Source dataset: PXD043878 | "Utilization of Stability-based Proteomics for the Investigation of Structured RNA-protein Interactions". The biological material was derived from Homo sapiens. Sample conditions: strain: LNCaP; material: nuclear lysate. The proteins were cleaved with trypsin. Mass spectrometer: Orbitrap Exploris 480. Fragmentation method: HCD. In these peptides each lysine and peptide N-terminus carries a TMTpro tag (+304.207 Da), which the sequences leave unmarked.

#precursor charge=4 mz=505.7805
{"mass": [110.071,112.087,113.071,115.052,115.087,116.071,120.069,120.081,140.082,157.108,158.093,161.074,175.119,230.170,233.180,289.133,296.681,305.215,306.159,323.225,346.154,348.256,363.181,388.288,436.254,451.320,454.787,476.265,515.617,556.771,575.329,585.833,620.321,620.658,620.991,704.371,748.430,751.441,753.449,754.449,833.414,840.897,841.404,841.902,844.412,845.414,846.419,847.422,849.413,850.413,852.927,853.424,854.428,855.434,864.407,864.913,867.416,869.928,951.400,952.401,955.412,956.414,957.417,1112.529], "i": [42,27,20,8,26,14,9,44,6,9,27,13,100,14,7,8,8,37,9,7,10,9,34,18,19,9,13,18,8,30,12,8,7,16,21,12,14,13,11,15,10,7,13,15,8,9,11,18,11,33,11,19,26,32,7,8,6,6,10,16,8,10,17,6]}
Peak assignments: 175.119 = y1 +R | 306.159 = y2 +M | 363.181 = y3 +G | 476.265 = y4 +I | 454.787 = y5^2 +K | 585.833 = y7^2 +FD | 436.254 = b1 +M | 296.681 = b2^2 +R | 1112.529 = b6 | 556.771 = b6^2 | 515.617 = b7^3 +K | 157.108 = y1-H2O | 158.093 = y1-NH3 | 289.133 = y2-NH3 | 346.154 = y3-NH3 | 575.329 = b2-NH3 | 704.371 = b3-NH3 | 833.414 = b4-NH3 | 112.087 = immonium R-NH3 | 120.081 = immonium F | 305.215 = tag ion
Candidate peptides:
1) MREEFDKIGMR (99%)
Modified residues: only the fixed ones
Elemental formula: C75[13C]14H148N20[15N]4O24S2
Theoretical neutral mass: 2019.0891 Da
Mass error: +1.9 ppm
Share of listed intensity explained: 43%
From protein: Cleavage and polyadenylation specificity factor subunit 5 (NUDT21, O43809)
Protein positions: 67-77
Taxon: Homo sapiens
Measured neutral mass: 2019.093 Da